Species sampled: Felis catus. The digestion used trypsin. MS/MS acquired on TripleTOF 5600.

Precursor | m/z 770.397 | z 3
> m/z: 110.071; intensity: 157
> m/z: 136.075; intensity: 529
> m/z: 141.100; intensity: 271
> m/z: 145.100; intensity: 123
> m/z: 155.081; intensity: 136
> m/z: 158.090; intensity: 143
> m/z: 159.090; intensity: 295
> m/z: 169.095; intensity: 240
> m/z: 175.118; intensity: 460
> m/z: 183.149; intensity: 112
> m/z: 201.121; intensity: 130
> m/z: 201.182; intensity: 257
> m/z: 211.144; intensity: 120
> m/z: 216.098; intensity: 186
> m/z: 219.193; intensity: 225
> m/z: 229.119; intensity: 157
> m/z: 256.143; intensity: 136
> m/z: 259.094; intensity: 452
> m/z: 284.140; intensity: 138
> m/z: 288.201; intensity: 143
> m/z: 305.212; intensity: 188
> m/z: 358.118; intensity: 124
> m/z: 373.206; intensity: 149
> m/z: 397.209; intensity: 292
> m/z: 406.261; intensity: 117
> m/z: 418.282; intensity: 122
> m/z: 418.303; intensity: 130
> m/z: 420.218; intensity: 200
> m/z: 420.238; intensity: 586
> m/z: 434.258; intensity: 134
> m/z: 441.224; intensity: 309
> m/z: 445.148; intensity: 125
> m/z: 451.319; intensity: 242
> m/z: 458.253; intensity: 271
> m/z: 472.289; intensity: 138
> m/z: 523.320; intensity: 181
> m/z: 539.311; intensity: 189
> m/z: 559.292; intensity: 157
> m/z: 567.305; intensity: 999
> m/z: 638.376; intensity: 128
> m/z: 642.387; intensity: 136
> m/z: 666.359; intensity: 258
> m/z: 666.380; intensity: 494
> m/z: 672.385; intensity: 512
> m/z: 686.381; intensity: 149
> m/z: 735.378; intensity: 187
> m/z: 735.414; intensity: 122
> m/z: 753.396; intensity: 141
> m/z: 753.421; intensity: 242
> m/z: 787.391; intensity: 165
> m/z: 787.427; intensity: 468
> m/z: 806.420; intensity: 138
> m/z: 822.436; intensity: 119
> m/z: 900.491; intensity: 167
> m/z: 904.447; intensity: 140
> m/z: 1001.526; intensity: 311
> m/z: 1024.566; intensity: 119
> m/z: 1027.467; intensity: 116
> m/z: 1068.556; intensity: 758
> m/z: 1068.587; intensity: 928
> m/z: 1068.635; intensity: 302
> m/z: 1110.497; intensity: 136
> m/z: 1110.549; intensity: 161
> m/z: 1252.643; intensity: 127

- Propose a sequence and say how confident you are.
  [iTRAQ8plex]-DFVSC[Carbamidomethyl]NTLPALDLTPWR (0.99)

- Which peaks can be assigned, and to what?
  175.12 [y(1)], 458.25 [y(3)], 559.29 [y(4)], 672.39 [y(5)], 900.49 [y(7)], 1068.59 [y(9)], 420.24 [b(1)], 567.31 [b(2)], 666.38 [b(3)], 753.40 [b(4)], 1027.47 [b(6)], 158.09 [y(1)-NH3], 441.22 [y(3)-NH3], 1110.50 [b(7)-H2O], 539.31 [a(2)], 638.38 [a(3)], 397.21 [internal PALD], 159.09 [W immonium], 305.21 [intact tag]

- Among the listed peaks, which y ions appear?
  y1, y3, y4, y5, y7 and y9.

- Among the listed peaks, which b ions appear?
  b1, b2, b3, b4 and b6.